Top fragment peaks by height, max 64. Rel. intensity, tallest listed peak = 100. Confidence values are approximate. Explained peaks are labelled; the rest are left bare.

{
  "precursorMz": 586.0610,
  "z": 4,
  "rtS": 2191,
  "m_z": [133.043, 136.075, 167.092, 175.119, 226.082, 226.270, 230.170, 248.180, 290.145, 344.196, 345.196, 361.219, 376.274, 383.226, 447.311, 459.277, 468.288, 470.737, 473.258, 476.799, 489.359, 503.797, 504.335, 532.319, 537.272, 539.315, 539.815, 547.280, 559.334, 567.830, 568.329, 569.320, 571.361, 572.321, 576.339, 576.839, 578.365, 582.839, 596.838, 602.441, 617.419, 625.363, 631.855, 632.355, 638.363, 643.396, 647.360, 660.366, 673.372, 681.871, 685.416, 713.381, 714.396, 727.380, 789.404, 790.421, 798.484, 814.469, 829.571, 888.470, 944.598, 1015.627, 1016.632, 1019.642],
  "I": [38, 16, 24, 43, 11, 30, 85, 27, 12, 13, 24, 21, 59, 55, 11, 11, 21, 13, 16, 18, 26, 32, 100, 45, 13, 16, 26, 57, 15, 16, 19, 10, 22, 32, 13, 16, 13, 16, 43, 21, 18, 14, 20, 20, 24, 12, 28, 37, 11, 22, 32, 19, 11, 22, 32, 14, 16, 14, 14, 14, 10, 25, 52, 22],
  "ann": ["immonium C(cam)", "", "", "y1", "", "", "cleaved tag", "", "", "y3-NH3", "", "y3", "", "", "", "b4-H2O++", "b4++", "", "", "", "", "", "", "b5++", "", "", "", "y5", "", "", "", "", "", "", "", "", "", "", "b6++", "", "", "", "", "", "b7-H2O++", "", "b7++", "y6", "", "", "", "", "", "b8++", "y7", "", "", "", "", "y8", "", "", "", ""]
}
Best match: (tmt)-K(tmt)FSNQETC(cam)VEIGESVR, 0.99
Mods: a TMT 6/10/11-plex tag on the N-terminus, a TMT 6/10/11-plex tag on K1 and carbamidomethylation on C8; Monoisotopic mass: 2340.2149 Da; Precursor mass error: -0.0 ppm; Source protein: Ribose-phosphate pyrophosphokinase 1 (PRPS1, P60891); Protein's organism: Homo sapiens; Precursor neutral mass: 2340.215 Da; Order taken from the database: K1-N4, G12-E13, S14-V15

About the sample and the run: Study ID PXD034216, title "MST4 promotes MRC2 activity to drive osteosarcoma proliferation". Biological source: Homo sapiens. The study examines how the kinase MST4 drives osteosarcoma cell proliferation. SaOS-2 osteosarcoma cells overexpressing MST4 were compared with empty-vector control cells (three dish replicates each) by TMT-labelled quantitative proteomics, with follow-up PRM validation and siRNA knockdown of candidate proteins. Sample details: strain: SaOS-2; material: osteosarcoma cells; tmt mix: MST4 overexpression and empty vector control, three replicates each. Digested with trypsin. The mass spectrometer used was Orbitrap Fusion, with HCD as the fragmentation method.